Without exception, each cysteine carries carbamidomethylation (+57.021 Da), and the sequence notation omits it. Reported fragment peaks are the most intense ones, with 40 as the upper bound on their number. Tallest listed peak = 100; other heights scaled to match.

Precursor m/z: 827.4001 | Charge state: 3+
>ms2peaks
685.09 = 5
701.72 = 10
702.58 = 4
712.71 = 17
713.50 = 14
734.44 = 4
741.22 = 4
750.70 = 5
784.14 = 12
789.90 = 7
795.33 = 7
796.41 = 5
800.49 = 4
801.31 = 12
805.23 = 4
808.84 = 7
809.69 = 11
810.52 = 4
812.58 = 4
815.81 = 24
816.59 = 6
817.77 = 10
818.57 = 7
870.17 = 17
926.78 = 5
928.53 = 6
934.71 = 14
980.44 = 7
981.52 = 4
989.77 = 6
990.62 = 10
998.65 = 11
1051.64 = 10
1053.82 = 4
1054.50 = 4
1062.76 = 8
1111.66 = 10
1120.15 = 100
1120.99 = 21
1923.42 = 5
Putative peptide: LQDQQEGDVVVQNVESHEDALK (confidence 90%)
Mods: none
Chemical formula: C103H166N30O41
Precursor error: -1.7 ppm
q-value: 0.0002
Species: Magallana gigas
Observed mass: 2479.178 Da
Order not fixed by the main ion series: G7-D8, V11-V14, E15-K22
Assignments:
- 1120.15: y20 2+
- 870.17: y16 2+
- 934.71: y17 2+
- 784.14: y14 2+
- 998.65: y18 2+
- 1062.76: y19 2+
- 789.90: y21 3+
- 928.53: y8
- 685.09: y12 2+
- 734.44: y13 2+

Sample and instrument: The material is from Magallana gigas. Enzyme: trypsin. Fragment masses are of low resolution, good to about 0.5 m/z.